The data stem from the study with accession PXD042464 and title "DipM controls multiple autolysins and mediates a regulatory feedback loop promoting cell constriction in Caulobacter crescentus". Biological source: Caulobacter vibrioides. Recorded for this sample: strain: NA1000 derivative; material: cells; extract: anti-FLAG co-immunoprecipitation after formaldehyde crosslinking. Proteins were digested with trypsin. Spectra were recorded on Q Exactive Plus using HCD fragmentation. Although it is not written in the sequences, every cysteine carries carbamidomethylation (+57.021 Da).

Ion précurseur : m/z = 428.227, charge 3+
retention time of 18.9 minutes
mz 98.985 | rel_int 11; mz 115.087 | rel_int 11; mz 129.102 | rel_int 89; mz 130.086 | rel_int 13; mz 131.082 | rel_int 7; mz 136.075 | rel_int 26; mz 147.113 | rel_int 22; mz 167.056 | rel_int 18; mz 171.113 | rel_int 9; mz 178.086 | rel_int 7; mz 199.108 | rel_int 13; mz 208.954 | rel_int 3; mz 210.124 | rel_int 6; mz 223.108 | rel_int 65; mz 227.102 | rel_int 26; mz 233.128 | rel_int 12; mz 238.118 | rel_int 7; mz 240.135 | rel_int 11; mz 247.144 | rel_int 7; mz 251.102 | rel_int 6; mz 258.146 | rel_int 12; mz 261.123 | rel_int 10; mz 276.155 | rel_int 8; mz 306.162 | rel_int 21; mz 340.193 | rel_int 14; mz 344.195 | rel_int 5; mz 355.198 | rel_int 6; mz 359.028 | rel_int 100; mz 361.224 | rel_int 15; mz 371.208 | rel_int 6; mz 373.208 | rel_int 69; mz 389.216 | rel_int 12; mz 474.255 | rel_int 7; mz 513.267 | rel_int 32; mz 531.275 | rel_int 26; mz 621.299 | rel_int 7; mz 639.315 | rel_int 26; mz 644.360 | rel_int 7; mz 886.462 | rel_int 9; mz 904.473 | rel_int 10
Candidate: SYKPYLGTPEK 99%
Formula: C60H91N13O18 | Calculated monoisotopic mass: 1281.6605 Da | Intensity explained: 68% | Bonds covered: 8 of 10 | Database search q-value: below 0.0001 | Protein: Uncharacterized protein (CCNA_01929, A0A0H3C938) | Neutral mass: 1281.659 Da
Fragment ions:
m/z 129.10: y1-H2O
m/z 373.21: y3
m/z 223.11: a2
m/z 513.27: y5-H2O
m/z 639.32: b5
m/z 227.10: internal-PE
m/z 531.28: y5
m/z 136.08: immonium Y
m/z 147.11: y1
m/z 199.11: internal-TP
m/z 130.09: y1-NH3
m/z 389.22: internal-YKP
m/z 233.13: internal-PY-CO
m/z 258.15: y2-H2O
m/z 261.12: internal-PY
m/z 904.47: y8
m/z 171.11: internal-LG
m/z 886.46: y8-H2O
m/z 276.16: y2
m/z 474.26: y4
m/z 644.36: y6
m/z 621.30: b5-H2O
m/z 251.10: b2
m/z 355.20: y3-H2O